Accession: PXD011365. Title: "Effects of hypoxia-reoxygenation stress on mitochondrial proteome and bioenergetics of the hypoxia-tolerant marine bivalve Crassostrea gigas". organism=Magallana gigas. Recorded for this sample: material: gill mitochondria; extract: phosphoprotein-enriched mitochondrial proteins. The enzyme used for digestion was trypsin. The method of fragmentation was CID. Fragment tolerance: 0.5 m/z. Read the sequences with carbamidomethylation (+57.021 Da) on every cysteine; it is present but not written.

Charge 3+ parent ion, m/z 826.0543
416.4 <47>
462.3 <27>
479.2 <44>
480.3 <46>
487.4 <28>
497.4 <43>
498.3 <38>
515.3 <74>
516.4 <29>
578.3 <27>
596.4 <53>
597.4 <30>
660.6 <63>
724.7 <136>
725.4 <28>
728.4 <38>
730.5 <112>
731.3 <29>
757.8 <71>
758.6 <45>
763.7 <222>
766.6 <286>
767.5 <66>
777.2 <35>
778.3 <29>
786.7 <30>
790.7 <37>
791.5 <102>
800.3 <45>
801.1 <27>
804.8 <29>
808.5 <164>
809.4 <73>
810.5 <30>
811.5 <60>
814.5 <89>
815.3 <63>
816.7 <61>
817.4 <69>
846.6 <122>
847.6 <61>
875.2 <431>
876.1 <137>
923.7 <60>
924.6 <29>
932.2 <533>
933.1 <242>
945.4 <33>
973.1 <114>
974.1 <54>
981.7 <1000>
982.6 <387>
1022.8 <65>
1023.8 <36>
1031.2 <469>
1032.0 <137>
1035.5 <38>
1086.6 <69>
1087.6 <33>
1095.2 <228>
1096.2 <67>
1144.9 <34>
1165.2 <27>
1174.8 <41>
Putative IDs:
* STVQVVNGCPDSEESWREAAVR (0.99)
Elemental formula: C102H162N32O38S | Precursor mass error: -1.5 ppm | Source protein: Chitin-binding type-2 domain-containing protein (A0A8W8JJG4) | Position in protein: 21-42 | Species: Magallana gigas | Observed mass: 2475.141 Da | Residues whose order the peaks leave open: S1-T2, Q4-V5, P10-R22
Fragment assignments:
ion	m/z
b5	515.3
b5 M+1	516.4
b7	728.4
y19+++	730.5
y20+++	763.7
y13++	766.6
y14++	846.6
y15++	875.2
y16++	932.2
b9	945.4
y17++	981.7
y18++ or b18++	1031.2
y19++	1095.2